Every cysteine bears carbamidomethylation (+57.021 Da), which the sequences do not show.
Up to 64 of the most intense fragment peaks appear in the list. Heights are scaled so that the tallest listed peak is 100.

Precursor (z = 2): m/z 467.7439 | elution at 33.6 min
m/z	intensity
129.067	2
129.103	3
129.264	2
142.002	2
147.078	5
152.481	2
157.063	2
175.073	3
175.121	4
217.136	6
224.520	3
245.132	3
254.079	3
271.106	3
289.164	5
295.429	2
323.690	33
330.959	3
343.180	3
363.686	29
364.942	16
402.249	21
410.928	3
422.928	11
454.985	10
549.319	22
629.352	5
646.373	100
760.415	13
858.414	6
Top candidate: SSNPFLNR, 0.99
PTMs: none
Elemental formula: C40H63N13O13
Precursor error: +6.9 ppm
Matched intensity: 68%
Organism: Homo sapiens
Stretches of unproven order: none
Interpreted peaks: 147.078 (a2); 157.063 (b2-H2O); 175.073 (b2); 175.121 (y1); 217.136 (internal-PF-CO); 245.132 (internal-PF); 271.106 (b3-H2O); 289.164 (y2); 323.690 (y5²⁺); 402.249 (y3); 549.319 (y4); 646.373 (y5); 760.415 (y6)

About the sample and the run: Origin (species): Homo sapiens. How were the ions fragmented? By HCD.